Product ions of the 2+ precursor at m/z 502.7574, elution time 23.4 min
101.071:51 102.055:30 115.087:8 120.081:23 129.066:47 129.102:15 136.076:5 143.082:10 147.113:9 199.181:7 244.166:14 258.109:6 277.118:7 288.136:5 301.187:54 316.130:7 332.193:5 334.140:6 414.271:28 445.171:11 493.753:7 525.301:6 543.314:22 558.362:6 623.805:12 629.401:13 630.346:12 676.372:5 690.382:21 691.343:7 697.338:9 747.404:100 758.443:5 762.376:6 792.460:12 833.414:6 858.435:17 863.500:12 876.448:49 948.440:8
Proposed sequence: GAEGFEIGPK
Estimated confidence: 99%
Modifications: none | Theoretical neutral mass: 1003.4975 Da | Mass error: +2.8 ppm | Share of listed intensity explained: 76% | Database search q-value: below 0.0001 | Species: Cellulophaga lytica
Ion assignments:
| m/z | ion |
|---|---|
| 101.071 | a2 |
| 102.055 | immonium E |
| 120.081 | immonium F |
| 129.066 | b2 |
| 129.102 | y1-H2O |
| 147.113 | y1 |
| 244.166 | y2 |
| 258.109 | b3 |
| 277.118 | internal FE |
| 301.187 | y3 |
| 316.130 | internal EGF-H2O |
| 334.140 | internal EGF |
| 414.271 | y4 |
| 493.753 | parent-H2O++ |
| 525.301 | y5-H2O |
| 543.314 | y5 |
| 690.382 | y6 |
| 747.404 | y7 |
| 858.435 | y8-H2O |
| 876.448 | y8 |

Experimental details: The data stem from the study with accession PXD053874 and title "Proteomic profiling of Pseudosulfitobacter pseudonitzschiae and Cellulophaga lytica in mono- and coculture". Organisms in this study: Cellulophaga lytica and Pseudosulfitobacter pseudonitzschiae. Cleavage enzyme: trypsin. Instrument: Orbitrap Exploris 480; fragmentation: HCD.